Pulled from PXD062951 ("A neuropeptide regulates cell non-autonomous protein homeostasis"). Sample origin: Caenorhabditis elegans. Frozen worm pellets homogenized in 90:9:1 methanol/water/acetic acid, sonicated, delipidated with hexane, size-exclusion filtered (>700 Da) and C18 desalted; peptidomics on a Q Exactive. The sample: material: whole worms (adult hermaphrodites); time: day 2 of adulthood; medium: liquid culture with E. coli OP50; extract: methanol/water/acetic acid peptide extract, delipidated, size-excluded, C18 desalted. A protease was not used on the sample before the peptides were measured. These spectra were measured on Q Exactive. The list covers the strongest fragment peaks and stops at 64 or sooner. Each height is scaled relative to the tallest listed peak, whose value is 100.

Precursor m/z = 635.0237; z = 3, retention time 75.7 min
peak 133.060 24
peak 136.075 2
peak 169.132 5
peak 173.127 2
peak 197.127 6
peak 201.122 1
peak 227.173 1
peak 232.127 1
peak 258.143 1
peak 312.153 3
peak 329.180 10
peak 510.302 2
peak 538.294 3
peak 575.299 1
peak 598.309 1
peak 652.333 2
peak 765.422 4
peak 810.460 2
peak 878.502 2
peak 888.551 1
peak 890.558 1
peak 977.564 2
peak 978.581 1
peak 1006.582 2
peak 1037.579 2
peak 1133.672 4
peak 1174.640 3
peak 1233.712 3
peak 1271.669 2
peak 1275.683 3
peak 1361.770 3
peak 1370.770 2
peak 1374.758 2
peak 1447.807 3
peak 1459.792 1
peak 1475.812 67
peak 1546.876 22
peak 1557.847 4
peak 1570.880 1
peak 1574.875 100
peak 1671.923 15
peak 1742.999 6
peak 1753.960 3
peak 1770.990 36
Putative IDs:
1. SLSLHNILVRPMNVPVN: near certain, 99%
Modified residues: none
Calculated mass: 1902.0509 Da
Bonds covered: 12 of 16
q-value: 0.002
Source protein: Neuropeptide-Like Protein (nssp-89, A0A2K5AU03)
Position in protein: 117-133
Taxon: Caenorhabditis elegans
Order not shown by the fragments: S1-L2, S3-H5, P11-M12
Explained peaks: y1 (133.060) | internal-VP-CO (169.132) | a2 (173.127) | internal-VP (197.127) | b2 (201.122) | internal-IL (227.173) | y2 (232.127) | y3-NH3 (312.153) | y3 (329.180) | a5 (510.302) | b5 (538.294) | b6 (652.333) | b7 (765.422) | b8 (878.502) | b9 (977.564) | b10 (1133.672) | b12 (1361.770) | a13 (1447.807) | b13 (1475.812) | a14 (1546.876) | b14-NH3 (1557.847) | b14 (1574.875) | b15 (1671.923) | a16 (1742.999) | b16-NH3 (1753.960) | b16 (1770.990)